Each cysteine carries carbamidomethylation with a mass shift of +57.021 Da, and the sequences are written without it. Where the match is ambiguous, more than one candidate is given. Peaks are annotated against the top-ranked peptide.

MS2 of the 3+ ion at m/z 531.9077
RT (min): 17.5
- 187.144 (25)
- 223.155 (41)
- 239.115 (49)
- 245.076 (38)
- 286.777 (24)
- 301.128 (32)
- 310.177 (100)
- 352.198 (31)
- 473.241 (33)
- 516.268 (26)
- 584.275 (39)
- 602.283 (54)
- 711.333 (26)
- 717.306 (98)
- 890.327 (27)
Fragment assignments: 310.177 y2 +YK | 473.241 y3 +Y | 717.306 y5 +DE | 352.198 b3 +LTH | 584.275 y4-H2O | 187.144 a2 | 239.115 TH internal | 245.076 DE internal | 301.128 HY internal
Assignment: LTHYSSSTDEYYK 90%
PTMs: none; Formula: C71H100N16O26; Monoisotopic mass: 1592.6995 Da; Mass error: +1.1 ppm; Matched intensity: 69%; Cleavages seen: 4 of 12; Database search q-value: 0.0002; Precursor neutral mass: 1592.701 Da

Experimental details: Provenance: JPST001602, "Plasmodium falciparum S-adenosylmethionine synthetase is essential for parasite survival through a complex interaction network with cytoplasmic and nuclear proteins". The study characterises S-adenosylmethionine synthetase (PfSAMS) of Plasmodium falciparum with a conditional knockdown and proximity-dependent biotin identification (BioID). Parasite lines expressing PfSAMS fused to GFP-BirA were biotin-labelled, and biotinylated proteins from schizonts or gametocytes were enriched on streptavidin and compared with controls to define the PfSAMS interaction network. Experimental condition: organism: Plasmodium falciparum; strain: NF54; extract: streptavidin pull-down of biotinylated proteins; method: nanoLC-MS/MS Orbitrap Exploris 480 DDA positive mode. Digestion of the proteins employed trypsin. These are HCD spectra.